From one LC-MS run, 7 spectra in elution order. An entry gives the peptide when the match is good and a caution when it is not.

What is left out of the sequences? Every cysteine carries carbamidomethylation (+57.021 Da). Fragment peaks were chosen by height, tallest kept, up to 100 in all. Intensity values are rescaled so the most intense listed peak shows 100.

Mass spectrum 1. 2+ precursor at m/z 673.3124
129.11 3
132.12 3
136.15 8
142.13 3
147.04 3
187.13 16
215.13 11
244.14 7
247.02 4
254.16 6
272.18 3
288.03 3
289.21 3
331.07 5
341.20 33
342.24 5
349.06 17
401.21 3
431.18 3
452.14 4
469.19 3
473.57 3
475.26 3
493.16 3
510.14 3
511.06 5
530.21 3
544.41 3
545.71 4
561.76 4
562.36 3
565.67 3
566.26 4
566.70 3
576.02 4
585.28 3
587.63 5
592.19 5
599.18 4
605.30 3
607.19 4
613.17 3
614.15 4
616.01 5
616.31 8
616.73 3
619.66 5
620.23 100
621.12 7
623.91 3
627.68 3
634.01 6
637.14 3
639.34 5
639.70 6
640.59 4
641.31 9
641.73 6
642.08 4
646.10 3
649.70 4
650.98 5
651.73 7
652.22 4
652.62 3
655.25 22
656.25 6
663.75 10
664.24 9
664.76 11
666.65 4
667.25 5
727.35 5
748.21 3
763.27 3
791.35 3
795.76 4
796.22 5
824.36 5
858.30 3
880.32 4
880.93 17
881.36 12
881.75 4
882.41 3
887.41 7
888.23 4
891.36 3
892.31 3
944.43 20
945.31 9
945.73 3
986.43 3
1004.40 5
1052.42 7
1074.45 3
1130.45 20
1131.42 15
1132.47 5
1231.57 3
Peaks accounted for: 129.11: y(1)-H2O | 147.04: y(1) | 187.13: a(2) | 215.13: b(2) | 254.16: b(3)-H2O | 272.18: b(3) | 341.20: y(3) | 401.21: b(4) | 469.19: y(4) | 616.31: y(11)^2 | 663.75: p-H2O^2 | 664.76: p-NH3^2 | 727.35: y(6) | 858.30: b(8)-H2O | 887.41: y(7) | 888.23: y(7) iso1 | 944.43: y(8) | 945.31: y(8) iso1 | 986.43: b(9)-H2O | 1004.40: b(9) | 1130.45: y(10) | 1131.42: y(10) iso1 | 1231.57: y(11)
Match: LTGEGCEEQPPK selected as M+1, probability 0.99
Modified residues: only the fixed ones
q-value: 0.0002
Order taken from the database: none

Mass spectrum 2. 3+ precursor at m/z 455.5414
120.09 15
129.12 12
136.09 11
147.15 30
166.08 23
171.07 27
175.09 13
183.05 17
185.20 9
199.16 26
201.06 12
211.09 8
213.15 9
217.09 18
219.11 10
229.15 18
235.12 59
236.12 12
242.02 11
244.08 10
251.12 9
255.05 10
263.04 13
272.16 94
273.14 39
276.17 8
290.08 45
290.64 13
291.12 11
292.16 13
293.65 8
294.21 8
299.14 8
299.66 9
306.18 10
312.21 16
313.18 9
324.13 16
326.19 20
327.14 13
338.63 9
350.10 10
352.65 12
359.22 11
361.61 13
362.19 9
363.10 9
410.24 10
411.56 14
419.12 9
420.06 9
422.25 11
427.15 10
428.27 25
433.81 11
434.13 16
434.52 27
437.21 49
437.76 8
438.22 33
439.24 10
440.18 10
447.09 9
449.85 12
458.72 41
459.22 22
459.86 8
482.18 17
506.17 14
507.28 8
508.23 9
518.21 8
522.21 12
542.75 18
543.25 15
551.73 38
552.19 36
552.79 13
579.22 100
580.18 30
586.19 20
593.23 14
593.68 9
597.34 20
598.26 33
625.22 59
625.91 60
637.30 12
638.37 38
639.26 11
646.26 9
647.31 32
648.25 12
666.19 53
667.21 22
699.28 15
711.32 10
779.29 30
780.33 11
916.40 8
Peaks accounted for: 120.09: imm F | 175.09: y(1) | 235.12: a(2) | 263.04: b(2) | 290.08: y(4)^2 | 293.65: b(5)^2 | 350.10: b(3) or b(6)^2 | 458.72: y(7)^2 | 482.18: y(3) | 508.23: y(8)^2 | 522.21: b(9)^2 | 551.73: y(9)^2 | 579.22: y(4) | 580.18: y(4) iso1 | 586.19: b(5) | 625.22: y(10)^2 | 666.19: y(5) | 667.21: y(5) iso1 | 699.28: b(6) | 779.29: y(6) | 780.33: y(6) iso1 | 916.40: y(7)
Match: N(deam)M(ox)SVHLSPCFR, probability 0.99
Modified residues: deamidation on N1 and oxidation on M2
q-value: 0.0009
Order taken from the database: none

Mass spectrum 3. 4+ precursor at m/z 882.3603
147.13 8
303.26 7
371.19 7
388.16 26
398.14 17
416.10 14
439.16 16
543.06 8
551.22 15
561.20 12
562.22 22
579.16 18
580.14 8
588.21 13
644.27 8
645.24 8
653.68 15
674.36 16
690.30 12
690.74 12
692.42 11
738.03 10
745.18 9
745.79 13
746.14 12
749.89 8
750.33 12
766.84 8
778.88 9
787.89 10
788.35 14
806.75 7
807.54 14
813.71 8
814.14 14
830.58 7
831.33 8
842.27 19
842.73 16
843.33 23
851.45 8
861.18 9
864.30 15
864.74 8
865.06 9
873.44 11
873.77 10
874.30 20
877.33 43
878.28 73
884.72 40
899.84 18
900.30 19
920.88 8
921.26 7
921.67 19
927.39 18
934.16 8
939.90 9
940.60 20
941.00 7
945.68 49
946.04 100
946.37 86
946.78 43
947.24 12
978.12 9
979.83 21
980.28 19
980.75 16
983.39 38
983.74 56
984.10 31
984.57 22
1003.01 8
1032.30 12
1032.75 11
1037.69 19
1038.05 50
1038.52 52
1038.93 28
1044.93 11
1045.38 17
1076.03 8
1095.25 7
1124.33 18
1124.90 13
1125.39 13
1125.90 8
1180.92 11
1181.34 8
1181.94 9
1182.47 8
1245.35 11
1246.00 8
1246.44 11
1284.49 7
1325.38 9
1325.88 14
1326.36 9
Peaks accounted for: 303.26: b(4) | 398.14: b(5)-H2O | 416.10: b(5) | 439.16: y(8)^2 or b(9)^2 | 561.20: b(6)-H2O | 579.16: b(6) | 580.14: b(6) iso1 | 644.27: y(11)^2 | 674.36: b(7)-H2O | 692.42: b(7) | 787.89: y(20)^3 | 813.71: y(14)^2 | 842.27: y(15)^2 | 864.74: b(15)^2 | 877.33: y(8) or b(9) | 900.30: y(16)^2 | 946.04: y(24)^3 | 979.83: y(17)^2 | 983.74: y(25)^3 | 1038.05: y(26)^3 | 1124.33: y(19)^2 | 1180.92: y(20)^2 | 1245.35: y(21)^2 | 1325.38: y(22)^2 or b(23)^2
Match: TGSGLYLGQCELCECN(deam)GHSDLCHPETGACSR, probability 0.85
Modified residues: deamidation on N16
Order taken from the database: T1-G4, G8-C10, C13-E14, H18-D20, L21-R31

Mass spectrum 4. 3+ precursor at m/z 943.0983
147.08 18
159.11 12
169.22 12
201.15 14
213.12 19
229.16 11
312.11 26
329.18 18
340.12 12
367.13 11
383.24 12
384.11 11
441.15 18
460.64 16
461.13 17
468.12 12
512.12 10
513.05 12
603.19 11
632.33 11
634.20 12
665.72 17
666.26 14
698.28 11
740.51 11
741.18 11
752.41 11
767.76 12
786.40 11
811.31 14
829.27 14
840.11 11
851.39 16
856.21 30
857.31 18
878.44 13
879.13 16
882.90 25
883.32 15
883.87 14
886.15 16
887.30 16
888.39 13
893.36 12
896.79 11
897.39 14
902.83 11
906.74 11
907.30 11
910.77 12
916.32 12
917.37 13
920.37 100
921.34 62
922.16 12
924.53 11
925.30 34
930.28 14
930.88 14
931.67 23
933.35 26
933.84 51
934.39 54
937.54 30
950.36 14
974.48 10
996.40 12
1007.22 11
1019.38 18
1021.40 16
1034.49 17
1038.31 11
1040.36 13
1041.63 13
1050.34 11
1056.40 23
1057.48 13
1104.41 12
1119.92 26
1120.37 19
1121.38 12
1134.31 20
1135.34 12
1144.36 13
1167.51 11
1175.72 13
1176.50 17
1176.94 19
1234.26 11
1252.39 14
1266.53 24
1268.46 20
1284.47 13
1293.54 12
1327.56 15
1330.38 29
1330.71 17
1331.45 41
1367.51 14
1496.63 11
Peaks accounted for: 201.15: b(2) | 329.18: b(3) or b(7)^2 | 513.05: b(5) | 811.31: b(9)-H2O | 829.27: b(9) | 886.15: y(16)^2 | 920.37: y(8) | 921.34: y(8) iso1 | 925.30: b(10)-NH3 | 933.84: y(17)-H2O^2 | 1019.38: y(9) | 1038.31: b(11)-H2O | 1056.40: b(11) | 1057.48: b(11) iso1 | 1134.31: y(10) | 1135.34: y(10) iso1 | 1268.46: b(13) | 1330.38: y(12) | 1367.51: b(14) | 1496.63: b(15)
Match: AEQLASGGDLNPDVEPVDVPEDEM(ox)AGR selected as M+1, probability 0.85
Modified residues: oxidation on M24
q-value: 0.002
Order taken from the database: A1-E2, Q3-A5, S6-D9, L10-N11, P12-D13, P16-V17, P20-R27

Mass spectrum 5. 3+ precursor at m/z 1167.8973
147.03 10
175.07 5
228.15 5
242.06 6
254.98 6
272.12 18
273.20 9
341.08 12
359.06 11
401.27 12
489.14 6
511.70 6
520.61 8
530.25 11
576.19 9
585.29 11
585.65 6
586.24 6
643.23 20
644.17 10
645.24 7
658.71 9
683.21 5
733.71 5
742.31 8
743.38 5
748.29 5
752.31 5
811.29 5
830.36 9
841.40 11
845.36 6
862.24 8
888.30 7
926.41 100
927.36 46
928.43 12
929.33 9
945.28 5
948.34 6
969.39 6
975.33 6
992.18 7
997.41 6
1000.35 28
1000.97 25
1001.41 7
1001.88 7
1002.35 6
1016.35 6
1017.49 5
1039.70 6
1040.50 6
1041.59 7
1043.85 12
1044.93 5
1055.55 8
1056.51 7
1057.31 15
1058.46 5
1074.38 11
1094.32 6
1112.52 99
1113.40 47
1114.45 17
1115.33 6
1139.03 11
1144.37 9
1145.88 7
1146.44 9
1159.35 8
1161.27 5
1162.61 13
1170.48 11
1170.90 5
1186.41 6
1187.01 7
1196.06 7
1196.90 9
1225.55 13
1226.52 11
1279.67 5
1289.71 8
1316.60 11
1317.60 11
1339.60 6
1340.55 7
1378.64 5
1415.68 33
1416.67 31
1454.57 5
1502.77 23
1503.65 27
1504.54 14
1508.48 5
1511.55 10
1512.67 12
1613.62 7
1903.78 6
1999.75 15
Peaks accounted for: 175.07: y(1) | 242.06: b(3)-H2O | 272.12: y(2) | 341.08: b(4)-H2O | 359.06: b(4) | 401.27: y(3) | 520.61: b(12)^2 | 530.25: y(4) | 585.29: b(13)^2 | 643.23: y(5) | 644.17: y(5) iso1 | 658.71: b(14)^2 | 742.31: y(6) or b(8) | 811.29: y(7)-H2O | 841.40: b(9) | 926.41: y(8) | 927.36: y(8) iso1 | 969.39: b(11) | 1000.35: y(18)^2 | 1040.50: b(12) | 1043.85: y(19)^2 | 1055.55: y(9) | 1056.51: y(9) iso1 | 1112.52: y(10) | 1113.40: y(10) iso1 | 1139.03: b(23)^2 or y(33)^3 | 1196.06: b(24)^2 | 1225.55: y(11) | 1226.52: y(11) iso1 | 1279.67: b(26)-H2O^2 | 1316.60: b(14) | 1317.60: b(14) iso1 | 1340.55: y(12) | 1415.68: b(15) | 1416.67: b(15) iso1 | 1502.77: b(16) | 1512.67: y(14) | 1613.62: y(15) | 1999.75: y(18)
Match: SATVKPGTVGAAEFVSPCETGDN(deam)IGEPSVLEEPR, probability 0.80

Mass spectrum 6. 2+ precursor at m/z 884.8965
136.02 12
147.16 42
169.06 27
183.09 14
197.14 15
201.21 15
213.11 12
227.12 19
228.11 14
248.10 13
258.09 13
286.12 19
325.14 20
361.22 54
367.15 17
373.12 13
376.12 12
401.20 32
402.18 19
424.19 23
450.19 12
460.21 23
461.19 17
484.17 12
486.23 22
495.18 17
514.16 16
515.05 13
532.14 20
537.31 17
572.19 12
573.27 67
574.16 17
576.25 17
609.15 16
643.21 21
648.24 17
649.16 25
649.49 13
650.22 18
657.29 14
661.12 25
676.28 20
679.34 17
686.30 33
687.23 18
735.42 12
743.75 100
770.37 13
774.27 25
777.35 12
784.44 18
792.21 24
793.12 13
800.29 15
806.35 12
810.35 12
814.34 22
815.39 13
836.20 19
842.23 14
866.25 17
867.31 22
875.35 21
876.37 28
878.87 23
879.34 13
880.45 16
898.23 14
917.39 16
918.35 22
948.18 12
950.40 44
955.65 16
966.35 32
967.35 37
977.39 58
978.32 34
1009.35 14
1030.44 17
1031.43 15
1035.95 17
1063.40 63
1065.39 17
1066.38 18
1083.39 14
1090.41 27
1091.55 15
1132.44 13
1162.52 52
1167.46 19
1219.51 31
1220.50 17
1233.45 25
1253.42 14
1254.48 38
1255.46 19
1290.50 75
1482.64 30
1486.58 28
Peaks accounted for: 136.02: imm Y | 361.22: y(2) | 532.14: b(5)-H2O | 573.27: y(4) | 574.16: y(4) iso1 | 661.12: b(6)-H2O | 686.30: y(5) | 687.23: y(5) iso1 | 774.27: b(7)-H2O | 792.21: b(7) | 793.12: b(7) iso1 | 814.34: y(6) | 815.39: y(6) iso1 | 977.39: y(7) | 978.32: y(7) iso1 | 1065.39: b(9)-H2O | 1066.38: b(9)-NH3 | 1083.39: b(9) | 1090.41: y(8) | 1091.55: y(8) iso1 | 1219.51: y(9) | 1220.50: y(9) iso1
Match: EN(deam)GTM(ox)EIYQLPDWR, probability 0.95
Modified residues: deamidation on N2 and oxidation on M5
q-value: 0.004
Order taken from the database: E1-M5, P11-D12, W13-R14

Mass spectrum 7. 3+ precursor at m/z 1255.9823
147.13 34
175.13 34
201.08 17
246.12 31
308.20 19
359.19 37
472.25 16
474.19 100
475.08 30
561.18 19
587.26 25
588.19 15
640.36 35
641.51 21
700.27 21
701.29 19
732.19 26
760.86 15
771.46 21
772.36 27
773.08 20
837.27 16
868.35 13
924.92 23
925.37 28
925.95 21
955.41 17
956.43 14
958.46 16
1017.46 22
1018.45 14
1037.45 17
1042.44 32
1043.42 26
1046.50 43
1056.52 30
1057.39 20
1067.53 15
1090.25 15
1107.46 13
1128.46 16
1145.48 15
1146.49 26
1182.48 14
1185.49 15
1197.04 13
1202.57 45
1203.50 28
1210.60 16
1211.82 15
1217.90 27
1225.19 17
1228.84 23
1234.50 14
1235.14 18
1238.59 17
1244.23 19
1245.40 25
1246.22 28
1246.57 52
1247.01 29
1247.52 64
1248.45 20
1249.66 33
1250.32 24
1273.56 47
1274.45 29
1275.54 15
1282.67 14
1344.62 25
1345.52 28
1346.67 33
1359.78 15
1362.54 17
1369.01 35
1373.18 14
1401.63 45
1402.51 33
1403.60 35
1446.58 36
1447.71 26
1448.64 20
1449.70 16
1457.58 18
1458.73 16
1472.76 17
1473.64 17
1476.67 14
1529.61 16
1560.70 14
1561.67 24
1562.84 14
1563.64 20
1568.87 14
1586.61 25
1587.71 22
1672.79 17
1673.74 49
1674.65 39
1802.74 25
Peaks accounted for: 175.13: y(1) | 246.12: y(2) | 308.20: b(3) | 359.19: y(3) | 472.25: y(4) | 640.36: y(6) | 868.35: y(8) | 924.92: b(18)^2 | 955.41: y(9) | 958.46: y(20)^2 | 1042.44: y(10) | 1043.42: y(10) iso1 | 1046.50: b(20)^2 | 1146.49: b(23)^2 | 1185.49: y(11)-NH3 or y(36)^3 | 1202.57: y(11) | 1203.50: y(11) iso1 | 1210.60: b(25)^2 | 1217.90: y(37)^3 | 1246.57: b(26)^2 | 1273.56: y(12) | 1274.45: y(12) iso1 | 1344.62: y(13) | 1401.63: y(14) | 1402.51: y(14) iso1 | 1472.76: y(15) | 1473.64: y(15) iso1 | 1529.61: y(16) | 1672.79: y(34)^2 | 1673.74: y(18) | 1674.65: y(18) iso1 | 1802.74: y(19)
Match: LPPLPGRPYDLAATVATDLESGGAGAACSSNNPALLAR selected as M+2, probability 0.99
Modified residues: only the fixed ones
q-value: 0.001
Order taken from the database: P5-D18, S21-G22, P33-A34

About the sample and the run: The sample under study is from Mus musculus. Protease: trypsin. The instrument in this experiment was Orbitrap Fusion Lumos; ions were fragmented by HCD. MS2 resolution: low (0.5 m/z tolerance).